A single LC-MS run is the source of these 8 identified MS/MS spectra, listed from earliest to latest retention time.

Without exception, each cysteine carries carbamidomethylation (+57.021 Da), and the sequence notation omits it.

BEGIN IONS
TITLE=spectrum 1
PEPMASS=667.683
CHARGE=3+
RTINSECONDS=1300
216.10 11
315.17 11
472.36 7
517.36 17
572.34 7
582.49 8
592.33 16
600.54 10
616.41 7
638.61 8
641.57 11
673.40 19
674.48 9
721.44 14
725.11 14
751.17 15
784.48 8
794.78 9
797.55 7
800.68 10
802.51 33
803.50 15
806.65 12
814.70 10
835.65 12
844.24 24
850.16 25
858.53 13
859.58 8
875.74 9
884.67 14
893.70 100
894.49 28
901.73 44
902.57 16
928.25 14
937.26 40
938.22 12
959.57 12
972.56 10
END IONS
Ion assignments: 517.36 is y5, 616.41 is y6 +V, 673.40 is y7 +G, 802.51 is y8 +E, 751.17 is y15^2, 800.68 is y16^2 +V, 844.24 is y17^2 +S, 901.73 is y18^2 +D, 937.26 is y19^2 +A, 315.17 is b3 +KAD, 572.34 is b6 +SVA, 972.56 is b10, 600.54 is b12^2 +KV, 835.65 is b17^2, 784.48 is y8-H2O, 797.55 is b8-NH3, 928.25 is b19^2 or y19-H2O^2, 674.48 is y7 isotope, 803.50 is y8 isotope
Proposed peptide: KADSVANQGTKVEGVANQGK
Confidence: 99%
Chemical formula: C82H141N27O31; Share of listed intensity explained: 47%; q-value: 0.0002; Precursor neutral mass: 2000.027 Da

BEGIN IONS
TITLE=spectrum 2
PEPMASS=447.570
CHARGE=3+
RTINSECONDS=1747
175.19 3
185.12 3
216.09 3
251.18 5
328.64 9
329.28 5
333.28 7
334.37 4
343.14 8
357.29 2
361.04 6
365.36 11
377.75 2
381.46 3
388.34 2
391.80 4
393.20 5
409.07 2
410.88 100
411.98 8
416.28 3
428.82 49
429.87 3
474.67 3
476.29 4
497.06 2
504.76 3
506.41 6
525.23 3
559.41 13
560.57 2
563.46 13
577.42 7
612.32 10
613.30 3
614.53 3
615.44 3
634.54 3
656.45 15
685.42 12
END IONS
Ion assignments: 333.28 is y2 +WK, 559.41 is y4 +PE, 656.45 is y5 +P, 328.64 is y5^2, 428.82 is y7^2 +EA, 563.46 is y9^2 +LR, 216.09 is b2 +SQ, 329.28 is b3 +L, 614.53 is b5 +RE, 685.42 is b6 +A, 343.14 is b6^2, 391.80 is b7^2 +P, 560.57 is y4 isotope
Proposed peptide: SQLREAPPEWK
Confidence: 99%
Chemical formula: C60H93N17O18; Share of listed intensity explained: 41%; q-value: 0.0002; Precursor neutral mass: 1339.688 Da

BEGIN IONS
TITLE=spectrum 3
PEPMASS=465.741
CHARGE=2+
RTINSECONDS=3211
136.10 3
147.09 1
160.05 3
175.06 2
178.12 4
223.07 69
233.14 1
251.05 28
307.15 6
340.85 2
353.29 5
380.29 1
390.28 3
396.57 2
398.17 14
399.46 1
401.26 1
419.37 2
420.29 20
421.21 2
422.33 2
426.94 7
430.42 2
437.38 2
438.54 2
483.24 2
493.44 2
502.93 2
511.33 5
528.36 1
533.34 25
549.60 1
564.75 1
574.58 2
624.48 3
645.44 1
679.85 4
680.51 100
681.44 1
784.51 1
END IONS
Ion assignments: 307.15 is y2 +CK, 420.29 is y3 +I, 533.34 is y4 +L, 680.51 is y5 +F, 251.05 is b2 +SY, 398.17 is b3 +F, 511.33 is b4 +L, 624.48 is b5 +I, 223.07 is a2, 136.10 is imm(Y), 421.21 is y3 isotope, 681.44 is y5 isotope
Proposed peptide: SYFLICK
Confidence: 99%
Chemical formula: C44H67N9O11S; Share of listed intensity explained: 82%; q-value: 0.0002; Precursor neutral mass: 929.467 Da

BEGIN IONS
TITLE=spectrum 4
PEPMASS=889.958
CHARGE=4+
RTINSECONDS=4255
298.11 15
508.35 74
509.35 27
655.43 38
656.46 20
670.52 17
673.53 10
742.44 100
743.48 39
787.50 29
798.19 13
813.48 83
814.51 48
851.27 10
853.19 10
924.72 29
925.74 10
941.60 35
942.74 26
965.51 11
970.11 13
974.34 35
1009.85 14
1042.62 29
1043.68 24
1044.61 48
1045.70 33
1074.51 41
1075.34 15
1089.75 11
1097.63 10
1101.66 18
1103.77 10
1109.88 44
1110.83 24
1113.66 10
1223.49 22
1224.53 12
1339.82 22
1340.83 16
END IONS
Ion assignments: 508.35 is y4, 655.43 is y5 +F, 742.44 is y6 +S, 813.48 is y7 +A, 941.60 is y8 +Q, 1042.62 is y9 +T, 1113.66 is y10 +A, 1339.82 is y12 +PE, 670.52 is y12^2, 787.50 is b7, 1044.61 is b9 +QE, 1101.66 is b10 +G, 924.72 is b16^2, 974.34 is b17^2 +V, 1009.85 is b18^2 +A, 1074.51 is b19^2 +E, 1109.88 is b20^2 +A, 965.51 is b17-NH3^2 or b17-H2O^2, 509.35 is y4 isotope, 656.46 is y5 isotope, 743.48 is y6 isotope, 814.51 is y7 isotope, 942.74 is y8 isotope, 1043.68 is y9 isotope, 1045.70 is b9 isotope, 1340.83 is y12 isotope
Proposed peptide: GVTFLLRQEGKDQFVEVAEAPEATQASFPVHR
Confidence: 90%
Chemical formula: C159H246N44O49; Share of listed intensity explained: 83%; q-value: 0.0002; Precursor neutral mass: 3555.803 Da

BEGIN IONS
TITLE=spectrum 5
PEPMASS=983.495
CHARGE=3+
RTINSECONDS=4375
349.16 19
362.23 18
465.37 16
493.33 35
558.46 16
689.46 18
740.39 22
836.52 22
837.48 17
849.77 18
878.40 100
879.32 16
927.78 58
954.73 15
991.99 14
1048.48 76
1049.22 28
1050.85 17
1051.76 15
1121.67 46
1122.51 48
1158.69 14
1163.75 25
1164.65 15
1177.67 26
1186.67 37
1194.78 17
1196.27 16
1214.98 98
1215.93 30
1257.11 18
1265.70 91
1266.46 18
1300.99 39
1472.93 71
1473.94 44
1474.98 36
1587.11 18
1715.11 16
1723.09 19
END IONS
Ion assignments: 558.46 is y5, 849.77 is y15^2, 878.40 is y16^2 +G, 927.78 is y17^2 +V, 991.99 is y18^2 +Q, 1048.48 is y19^2 +L, 1121.67 is y20^2 +F, 1214.98 is y22^2 +GE, 1300.99 is y24^2 +AT, 349.16 is b3 +YGQ, 1194.78 is b11, 1196.27 is b22^2
Proposed peptide: YGQATGEFLQVGGIHVVYDISRNPGDR
Confidence: 90%
Chemical formula: C130H198N38O41; Share of listed intensity explained: 40%; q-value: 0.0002; Precursor neutral mass: 2947.463 Da

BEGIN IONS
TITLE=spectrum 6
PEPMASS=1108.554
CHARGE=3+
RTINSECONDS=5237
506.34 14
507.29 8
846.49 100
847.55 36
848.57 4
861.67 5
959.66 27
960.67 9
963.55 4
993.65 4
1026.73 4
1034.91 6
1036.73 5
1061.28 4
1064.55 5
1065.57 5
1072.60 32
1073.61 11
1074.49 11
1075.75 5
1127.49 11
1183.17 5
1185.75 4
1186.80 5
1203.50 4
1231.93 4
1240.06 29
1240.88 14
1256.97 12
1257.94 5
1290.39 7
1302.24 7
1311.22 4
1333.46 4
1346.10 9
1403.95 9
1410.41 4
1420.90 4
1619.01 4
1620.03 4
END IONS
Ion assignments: 846.49 is y7, 959.66 is y8 +I, 1072.60 is y9 +L, 1256.97 is y11 +AI, 1403.95 is y12 +F, 1346.10 is y23^2, 1075.75 is b10, 1203.50 is b11 +Q, 1034.91 is b18^2, 1183.17 is b21^2 +AIL, 1240.06 is b22^2 +I, 506.34 is y4 or b5, 847.55 is y7 isotope, 960.67 is y8 isotope, 1073.61 is y9 isotope, 1257.94 is y11 isotope
Proposed peptide: LASAYQAEQLQSYCGHLFAILIPQDPSFR
Confidence: 90%
Chemical formula: C151H227N39O44S; Share of listed intensity explained: 70%; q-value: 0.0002; Precursor neutral mass: 3322.640 Da

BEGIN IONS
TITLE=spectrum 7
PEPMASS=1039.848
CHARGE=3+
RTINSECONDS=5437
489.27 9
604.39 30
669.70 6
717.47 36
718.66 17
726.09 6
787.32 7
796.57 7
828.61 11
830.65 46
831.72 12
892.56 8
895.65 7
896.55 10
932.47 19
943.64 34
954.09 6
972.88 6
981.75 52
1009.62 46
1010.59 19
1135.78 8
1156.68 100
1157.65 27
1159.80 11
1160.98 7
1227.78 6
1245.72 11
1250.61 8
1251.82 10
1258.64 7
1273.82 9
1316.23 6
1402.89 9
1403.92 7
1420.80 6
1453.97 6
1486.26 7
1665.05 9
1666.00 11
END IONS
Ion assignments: 489.27 is y4, 604.39 is y5 +D, 717.47 is y6 +L, 830.65 is y7 +L, 943.64 is y8 +L, 1159.80 is y10 +ES, 1273.82 is y11 +N, 1402.89 is y12 +E, 1665.05 is y14 +FD, 981.75 is y17^2 +PTV, 896.55 is b7, 1009.62 is b8 +L, 1156.68 is b9 +F, 1453.97 is b12 +PTV, 1486.26 is b25^2, 1135.78 is b19-H2O^2, 1420.80 is b24-H2O^2, 718.66 is y6 isotope, 831.72 is y7 isotope, 1010.59 is b8 isotope, 1157.65 is b9 isotope, 1160.98 is y10 isotope, 1403.92 is y12 isotope, 1666.00 is y14 isotope
Proposed peptide: NVDKEFYLFPTVFDENESLLLDDNIK
Confidence: 99%
Chemical formula: C143H213N31O47; Share of listed intensity explained: 80%; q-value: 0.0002; Precursor neutral mass: 3116.522 Da

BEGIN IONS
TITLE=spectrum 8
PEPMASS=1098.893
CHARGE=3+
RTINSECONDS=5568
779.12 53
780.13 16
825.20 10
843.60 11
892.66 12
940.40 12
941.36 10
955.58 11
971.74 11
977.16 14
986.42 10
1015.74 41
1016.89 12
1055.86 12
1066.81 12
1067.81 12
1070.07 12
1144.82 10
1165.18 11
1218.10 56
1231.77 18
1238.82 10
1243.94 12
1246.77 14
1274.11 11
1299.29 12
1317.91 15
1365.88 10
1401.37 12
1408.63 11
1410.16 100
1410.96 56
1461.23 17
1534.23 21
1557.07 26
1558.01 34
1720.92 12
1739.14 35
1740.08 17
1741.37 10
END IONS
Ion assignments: 1015.74 is y9, 1144.82 is y10 +E, 1231.77 is y11 +S, 1557.07 is y14 +PDI, 779.12 is y14^2, 1317.91 is y23^2, 1410.16 is y25^2 +PS, 940.40 is y25^3, 1534.23 is y27^2 +FT, 1365.88 is b12, 1739.14 is b15 +FLI, 843.60 is b8-H2O or y7-H2O, 1016.89 is y9 isotope, 1740.08 is b15 isotope
Proposed peptide: EVFTPSSIFQDNFLIPDISEPGTWKISAR
Confidence: 90%
Chemical formula: C152H228N36O46; Share of listed intensity explained: 48%; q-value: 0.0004; Precursor neutral mass: 3293.657 Da

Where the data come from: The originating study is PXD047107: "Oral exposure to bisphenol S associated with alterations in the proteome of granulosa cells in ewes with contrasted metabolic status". Source organism: Ovis aries. The study examines how chronic oral bisphenol S exposure (0 or 50 µg/kg/day) affects the granulosa cell proteome of ewes on restricted or well-fed diets, in a 2x2 design with 4 pooled biological replicates per group. Sample details: strain: Ile-de-France; material: granulosa cells from preovulatory follicles; fraction: gel band 1. Proteins were subjected to digestion with trypsin. Acquired on LTQ Orbitrap Velos. Fragments were measured at unit resolution, so match them within 0.5 m/z.